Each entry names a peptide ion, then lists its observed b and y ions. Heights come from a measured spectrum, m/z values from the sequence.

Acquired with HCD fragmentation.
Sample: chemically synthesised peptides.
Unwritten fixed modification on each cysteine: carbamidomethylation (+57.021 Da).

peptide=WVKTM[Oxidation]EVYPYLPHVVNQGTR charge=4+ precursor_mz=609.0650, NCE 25
m/z:286.15 | int:4 | ion:b2
m/z:374.21 | int:6 | ion:y10+++
m/z:396.19 | int:6 | ion:b6++
m/z:445.73 | int:14 | ion:b7++
m/z:455.75 | int:3 | ion:y8++
m/z:460.92 | int:28 | ion:y12+++
m/z:461.25 | int:18 | ion:y4
m/z:504.27 | int:17 | ion:y9++
m/z:515.27 | int:10 | ion:y13+++
m/z:527.26 | int:6 | ion:b8++
m/z:560.81 | int:6 | ion:y10++
m/z:575.29 | int:3 | ion:y5
m/z:591.31 | int:2 | ion:y15+++
m/z:642.35 | int:6 | ion:y11++
m/z:674.00 | int:2 | ion:y17+++
m/z:674.36 | int:6 | ion:y6
m/z:690.87 | int:100 | ion:y12++
m/z:716.70 | int:12 | ion:y18+++
m/z:749.72 | int:12 | ion:y19+++
m/z:772.40 | int:42 | ion:y13++
m/z:791.38 | int:9 | ion:b6
m/z:821.94 | int:3 | ion:y14++
m/z:890.44 | int:14 | ion:b7
m/z:910.49 | int:1 | ion:y8
m/z:1007.54 | int:15 | ion:y9
m/z:1010.50 | int:1 | ion:y17++
m/z:1053.51 | int:5 | ion:b8

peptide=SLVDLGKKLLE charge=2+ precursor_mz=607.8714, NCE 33
m/z:148.06 | int:20 | ion:y1
m/z:201.12 | int:100 | ion:b2
m/z:261.14 | int:20 | ion:y2
m/z:300.19 | int:8 | ion:b3
m/z:357.21 | int:4 | ion:b7++
m/z:400.77 | int:13 | ion:y7++
m/z:415.22 | int:21 | ion:b4
m/z:458.28 | int:18 | ion:y8++
m/z:477.80 | int:6 | ion:b9++
m/z:502.32 | int:14 | ion:y4
m/z:507.81 | int:52 | ion:y9++
m/z:528.30 | int:5 | ion:b5
m/z:534.34 | int:8 | ion:b10++
m/z:564.36 | int:6 | ion:y10++
m/z:630.42 | int:8 | ion:y5
m/z:687.44 | int:33 | ion:y6
m/z:800.52 | int:21 | ion:y7
m/z:841.51 | int:5 | ion:b8
m/z:915.55 | int:35 | ion:y8
m/z:954.60 | int:14 | ion:b9
m/z:1014.62 | int:18 | ion:y9

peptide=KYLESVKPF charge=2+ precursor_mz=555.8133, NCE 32
m/z:166.09 | int:35 | ion:y1
m/z:263.14 | int:100 | ion:y2
m/z:292.17 | int:8 | ion:b2
m/z:391.23 | int:14 | ion:y3
m/z:405.25 | int:9 | ion:b3
m/z:473.27 | int:10 | ion:b8++
m/z:577.33 | int:7 | ion:y5
m/z:621.32 | int:5 | ion:b5
m/z:720.39 | int:18 | ion:b6
m/z:819.46 | int:13 | ion:y7
m/z:848.49 | int:18 | ion:b7
m/z:982.52 | int:13 | ion:y8

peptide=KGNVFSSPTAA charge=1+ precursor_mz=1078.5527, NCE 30
m/z:300.17 | int:7 | ion:b3
m/z:359.19 | int:35 | ion:y4
m/z:399.24 | int:34 | ion:b4
m/z:446.22 | int:8 | ion:y5
m/z:546.30 | int:53 | ion:b5
m/z:633.34 | int:34 | ion:b6
m/z:720.37 | int:100 | ion:b7
m/z:817.42 | int:9 | ion:b8
m/z:918.47 | int:15 | ion:b9
m/z:989.51 | int:30 | ion:b10